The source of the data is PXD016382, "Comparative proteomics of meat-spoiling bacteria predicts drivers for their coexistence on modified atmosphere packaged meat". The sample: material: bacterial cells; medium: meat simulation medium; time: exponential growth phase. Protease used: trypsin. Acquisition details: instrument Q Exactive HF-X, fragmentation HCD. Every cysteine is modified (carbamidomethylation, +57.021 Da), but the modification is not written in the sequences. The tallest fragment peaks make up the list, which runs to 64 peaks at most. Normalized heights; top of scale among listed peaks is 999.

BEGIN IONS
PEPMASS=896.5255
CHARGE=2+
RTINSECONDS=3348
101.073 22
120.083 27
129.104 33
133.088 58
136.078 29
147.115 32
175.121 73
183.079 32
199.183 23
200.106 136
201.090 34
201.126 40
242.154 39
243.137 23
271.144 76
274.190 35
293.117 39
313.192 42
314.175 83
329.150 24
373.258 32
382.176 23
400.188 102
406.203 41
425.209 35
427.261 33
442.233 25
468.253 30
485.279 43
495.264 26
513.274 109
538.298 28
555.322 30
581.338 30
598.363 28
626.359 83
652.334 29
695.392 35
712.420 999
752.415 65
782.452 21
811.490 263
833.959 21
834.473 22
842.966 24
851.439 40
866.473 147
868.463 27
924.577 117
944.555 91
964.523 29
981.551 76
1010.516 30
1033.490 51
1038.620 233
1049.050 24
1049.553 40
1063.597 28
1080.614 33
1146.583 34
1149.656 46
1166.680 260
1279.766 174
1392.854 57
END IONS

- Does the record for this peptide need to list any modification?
  No, none.

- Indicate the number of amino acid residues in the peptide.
  Residue count: 16.

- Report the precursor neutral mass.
  It comes to 1791.036 Da, via (m/z − 1.00728) × 2.

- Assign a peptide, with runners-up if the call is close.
  AQAELLQNLVPNQVVR (0.90)

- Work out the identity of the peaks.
  Q immonium = 101.073 | y1 = 175.121 | b2-NH3 = 183.079 | b2 = 200.106 | int(AE) = 201.090 | int(LQ) = 242.154 | int(EL) = 243.137 | b3 = 271.144 | y2 = 274.190 | int(AEL) = 314.175 | int(QAE) = 329.150 | y3 = 373.258 | b4-H2O = 382.176 | b4 = 400.188 | int(AELL) = 427.261 | int(QAEL) = 442.233 | a5 = 485.279 | b5-H2O = 495.264 | b5 = 513.274 | a6 = 598.363 | b6 = 626.359 | y6-NH3 = 695.392 | y6 = 712.420 | y7 = 811.490 | b8-NH3 = 851.439 | b8 = 868.463 | y8 = 924.577 | b9-NH3 = 964.523 | b9 = 981.551 | y9 = 1038.620 | b10-NH3 = 1063.597 | b10 = 1080.614 | y10-NH3 = 1149.656 | y10 = 1166.680 | y11 = 1279.766 | y12 = 1392.854